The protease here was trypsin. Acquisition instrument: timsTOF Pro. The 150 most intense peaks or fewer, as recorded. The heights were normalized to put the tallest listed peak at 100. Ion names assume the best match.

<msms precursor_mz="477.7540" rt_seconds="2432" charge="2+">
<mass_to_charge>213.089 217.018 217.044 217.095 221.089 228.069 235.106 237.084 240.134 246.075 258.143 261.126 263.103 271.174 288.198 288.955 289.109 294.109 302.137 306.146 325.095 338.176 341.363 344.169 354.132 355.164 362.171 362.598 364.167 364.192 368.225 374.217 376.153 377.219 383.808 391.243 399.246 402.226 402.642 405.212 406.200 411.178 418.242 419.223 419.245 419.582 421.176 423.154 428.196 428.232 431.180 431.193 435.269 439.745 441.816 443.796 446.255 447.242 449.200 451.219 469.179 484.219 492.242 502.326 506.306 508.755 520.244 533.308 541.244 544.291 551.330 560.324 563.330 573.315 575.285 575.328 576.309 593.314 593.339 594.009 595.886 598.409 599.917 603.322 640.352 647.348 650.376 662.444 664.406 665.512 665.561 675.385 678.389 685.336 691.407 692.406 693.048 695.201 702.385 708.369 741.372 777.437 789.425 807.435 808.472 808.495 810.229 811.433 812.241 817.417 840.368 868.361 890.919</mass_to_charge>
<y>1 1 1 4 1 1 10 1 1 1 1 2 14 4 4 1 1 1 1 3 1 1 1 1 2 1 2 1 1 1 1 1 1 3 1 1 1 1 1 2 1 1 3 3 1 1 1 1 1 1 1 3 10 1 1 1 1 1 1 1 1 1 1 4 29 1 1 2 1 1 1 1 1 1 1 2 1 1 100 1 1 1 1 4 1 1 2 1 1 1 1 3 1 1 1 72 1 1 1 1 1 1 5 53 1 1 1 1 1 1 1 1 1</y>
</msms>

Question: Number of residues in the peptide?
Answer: 8 residues long.

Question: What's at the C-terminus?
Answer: R = arginine.

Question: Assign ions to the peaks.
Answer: 288.198 [y2 +IR]; 435.269 [y3 +F]; 506.306 [y4 +A]; 593.339 [y5 +S]; 692.406 [y6 +V]; 807.435 [y7 +D]; 263.103 [b2 +FD]; 362.171 [b3 +V]; 449.200 [b4 +S]; 520.244 [b5 +A]; 271.174 [y2-NH3]; 418.242 [y3-NH3]; 575.328 [y5-H2O]; 576.309 [y5-NH3]; 675.385 [y6-NH3]; 789.425 [y7-H2O]; 431.193 [b4-H2O]; 235.106 [a2]; 492.242 [a5]; 240.134 [internal VSA-H2O]; 258.143 [internal VSA]; 306.146 [internal SAF]; 405.212 [internal VSAF]; 419.245 [y3-NH3 isotope]

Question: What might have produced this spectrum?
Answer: FDVSAFIR
Probability: 99%
Alternatives: none in contention

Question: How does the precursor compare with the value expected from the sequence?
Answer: Calculated m/z: 477.7558; error: -3.8 ppm.

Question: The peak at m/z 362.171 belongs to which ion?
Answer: The ion observed at m/z 362.171 is b3. It represents the first 3 residues (FDV), charge 1+.